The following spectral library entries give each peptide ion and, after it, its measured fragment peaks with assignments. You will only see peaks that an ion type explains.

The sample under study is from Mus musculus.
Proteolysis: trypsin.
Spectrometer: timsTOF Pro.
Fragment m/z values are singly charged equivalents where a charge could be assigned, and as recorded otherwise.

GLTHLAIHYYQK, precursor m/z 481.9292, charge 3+
258.145	16	y2-NH3
322.189	24	HLA internal
426.220	22	y6^2+
438.233	42	y3
464.193	25	HYY internal
485.251	49	AIHY internal
585.312	22	b10^2+
593.340	78	b6
601.295	100	y4
628.335	35	y10-H2O^2+
706.419	50	b7
738.347	22	y5
843.493	25	b8
922.475	21	y7
1006.550	21	b9
1035.560	58	y8
1172.612	29	y9
P(correct): 99%

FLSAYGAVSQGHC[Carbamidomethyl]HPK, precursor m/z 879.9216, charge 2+
233.163	1	a2
244.166	1	y2
261.157	2	b2
330.179	2	b3-H2O
348.191	2	b3
401.218	3	b4-H2O
419.228	2	b4
541.252	2	y4
621.305	2	b6-H2O
639.309	2	b6
678.309	2	y5
710.351	2	b7
735.332	6	y6
863.397	2	y7
950.422	17	y8
1177.550	15	y11
1340.615	8	y12
1411.656	7	y13
1498.681	17	y14
1515.673	1	b14
1758.832	100	parent
P(correct): 99%